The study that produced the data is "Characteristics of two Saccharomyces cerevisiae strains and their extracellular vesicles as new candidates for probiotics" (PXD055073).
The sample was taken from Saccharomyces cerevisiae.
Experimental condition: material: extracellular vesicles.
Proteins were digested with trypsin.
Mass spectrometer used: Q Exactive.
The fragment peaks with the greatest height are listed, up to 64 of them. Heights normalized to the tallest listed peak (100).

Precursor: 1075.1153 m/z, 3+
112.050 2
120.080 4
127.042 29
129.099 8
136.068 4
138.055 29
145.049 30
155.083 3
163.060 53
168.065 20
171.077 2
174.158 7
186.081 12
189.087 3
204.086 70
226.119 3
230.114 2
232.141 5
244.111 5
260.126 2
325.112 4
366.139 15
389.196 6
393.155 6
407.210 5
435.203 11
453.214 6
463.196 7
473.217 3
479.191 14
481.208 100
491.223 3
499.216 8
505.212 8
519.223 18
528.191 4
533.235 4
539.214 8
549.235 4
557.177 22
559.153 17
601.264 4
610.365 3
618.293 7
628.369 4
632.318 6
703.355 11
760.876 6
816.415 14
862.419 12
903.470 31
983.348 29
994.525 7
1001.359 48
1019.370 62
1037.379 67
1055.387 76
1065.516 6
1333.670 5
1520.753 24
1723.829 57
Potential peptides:
  DAGFN[Glycan:HexNAc2Hex8]ISLADVWGR | 90%
Modified residues: an N-glycan of composition HexNAc2Hex8 on N5 | Molecular formula: C132H207N21O71 | Monoisotopic mass: 3222.3233 Da | Precursor error: +0.2 ppm | Cleavages seen: 5 of 13 | Protein match: Lysophospholipase 1 (PLB1, P39105) | Residues: 211-224 | Observed mass: 3222.324 Da | Stretches of unproven order: D1-N5, S7-L8, D10-W12, G13-R14
Ion assignments: 232.141: y2 | 632.318: y5 | 703.355: y6 | 903.470: y8 | 505.212: b5 | 618.293: b6 | 601.264: b6-17 | 138.055: oxonium HexNAc fragment | 168.065: oxonium HexNAc-2H2O | 204.086: oxonium HexNAc | 366.139: oxonium HexHexNAc | 528.191: oxonium Hex2HexNAc | 760.876: Y0^2 | 862.419: Y1^2 | 1520.753: Y0 | 1723.829: Y1 | 120.080: immonium F